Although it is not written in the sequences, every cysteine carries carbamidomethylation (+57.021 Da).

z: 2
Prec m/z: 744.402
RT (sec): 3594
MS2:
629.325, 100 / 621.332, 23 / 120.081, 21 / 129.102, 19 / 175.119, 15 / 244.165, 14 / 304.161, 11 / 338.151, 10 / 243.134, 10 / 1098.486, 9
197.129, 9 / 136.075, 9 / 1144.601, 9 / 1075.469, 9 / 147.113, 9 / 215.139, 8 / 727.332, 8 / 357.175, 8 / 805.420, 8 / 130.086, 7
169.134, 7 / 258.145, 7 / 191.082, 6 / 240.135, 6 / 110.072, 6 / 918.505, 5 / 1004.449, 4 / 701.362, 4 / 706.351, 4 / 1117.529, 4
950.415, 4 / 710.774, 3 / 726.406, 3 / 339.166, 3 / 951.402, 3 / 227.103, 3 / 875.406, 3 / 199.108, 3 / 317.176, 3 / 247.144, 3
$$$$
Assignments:
y1+: 147.113
y6+: 706.351
y7+: 805.420
y8+: 918.505
y10+: 1144.601
y11++: 621.332
b2+: 247.144
y1-H2O+: 129.102
y1-NH3+: 130.086
imm F: 120.081
Interpretation: VFPPEIVTQLGCK (near certain)
Modified residues: only the fixed ones | Chemical formula: C68H110N16O19S | Monoisotopic mass: 1486.7854 Da | Cleavages seen: 6 of 12 | Organism: Apis mellifera | Observed mass: 1486.789 Da | Residues whose order the peaks leave open: V1-F2, P4-E5, T8-C12

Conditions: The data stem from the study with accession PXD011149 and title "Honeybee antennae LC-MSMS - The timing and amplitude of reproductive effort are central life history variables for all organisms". Organism(s): Apis mellifera. Proteins were subjected to digestion with trypsin. The instrument was Q Exactive.